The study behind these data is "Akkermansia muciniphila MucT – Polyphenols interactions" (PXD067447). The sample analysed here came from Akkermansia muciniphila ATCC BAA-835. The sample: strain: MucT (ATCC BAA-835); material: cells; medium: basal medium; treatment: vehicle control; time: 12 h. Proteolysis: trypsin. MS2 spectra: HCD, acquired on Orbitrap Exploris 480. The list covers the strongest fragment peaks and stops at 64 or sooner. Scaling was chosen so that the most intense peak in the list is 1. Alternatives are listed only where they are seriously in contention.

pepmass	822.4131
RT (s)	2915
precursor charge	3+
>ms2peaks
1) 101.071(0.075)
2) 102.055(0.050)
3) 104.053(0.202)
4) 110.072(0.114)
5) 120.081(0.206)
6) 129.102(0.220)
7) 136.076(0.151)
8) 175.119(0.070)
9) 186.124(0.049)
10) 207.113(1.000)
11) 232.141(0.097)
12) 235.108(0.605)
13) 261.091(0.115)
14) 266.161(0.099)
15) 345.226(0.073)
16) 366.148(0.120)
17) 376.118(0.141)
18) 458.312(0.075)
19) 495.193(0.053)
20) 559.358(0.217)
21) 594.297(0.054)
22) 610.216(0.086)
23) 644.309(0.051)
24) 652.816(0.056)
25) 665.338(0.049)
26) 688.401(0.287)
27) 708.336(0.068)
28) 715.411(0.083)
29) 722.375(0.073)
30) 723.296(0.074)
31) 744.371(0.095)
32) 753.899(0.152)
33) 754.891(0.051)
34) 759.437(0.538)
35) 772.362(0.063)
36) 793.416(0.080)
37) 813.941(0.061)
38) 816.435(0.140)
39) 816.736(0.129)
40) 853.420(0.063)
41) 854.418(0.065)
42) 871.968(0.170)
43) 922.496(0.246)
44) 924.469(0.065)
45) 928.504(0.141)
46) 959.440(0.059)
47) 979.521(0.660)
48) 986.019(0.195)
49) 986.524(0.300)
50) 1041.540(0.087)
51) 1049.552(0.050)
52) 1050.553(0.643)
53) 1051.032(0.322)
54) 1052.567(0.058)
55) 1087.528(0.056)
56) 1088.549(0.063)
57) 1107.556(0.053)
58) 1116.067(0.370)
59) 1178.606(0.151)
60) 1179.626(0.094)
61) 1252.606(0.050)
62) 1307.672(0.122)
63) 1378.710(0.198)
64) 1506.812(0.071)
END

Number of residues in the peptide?
Length: 22 residues.

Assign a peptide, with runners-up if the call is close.
SFMEDLVHKAEQAGYAETLLGR (0.99)

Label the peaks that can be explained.
* 175.119 = y1
* 232.141 = y2
* 345.226 = y3
* 458.312 = y4
* 559.358 = y5
* 688.401 = y6
* 759.437 = y7
* 922.496 = y8
* 979.521 = y9
* 1050.553 = y10
* 1178.606 = y11
* 1307.672 = y12
* 1378.710 = y13
* 1506.812 = y14
* 753.899 = y14++
* 871.968 = y16++
* 928.504 = y17++
* 986.019 = y18++
* 1116.067 = y20++
* 235.108 = b2
* 366.148 = b3
* 495.193 = b4
* 610.216 = b5
* 723.296 = b6
* 959.440 = b8
* 1087.528 = b9
* 644.309 = b11++
* 708.336 = b12++
* 772.362 = b14++
* 1041.540 = y19-H2O++
* 1107.556 = y20-NH3++
* 207.113 = a2
* 816.736 = precursor-NH3+++
* 261.091 = ME internal
* 266.161 = HK internal
* 376.118 = MED internal
* 101.071 = Q immonium
* 102.055 = E immonium
* 104.053 = M immonium
* 110.072 = H immonium
* 120.081 = F immonium
* 136.076 = Y immonium
* 986.524 = y18++ isotope

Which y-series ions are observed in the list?
y1, y2, y3, y4, y5, y6, y7, y8, y9, y10, y11, y12, y13, y14, y16, y17, y18 and y20.

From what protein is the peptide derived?
DNA polymerase I (polA, B2UNN5), residues 818 to 839.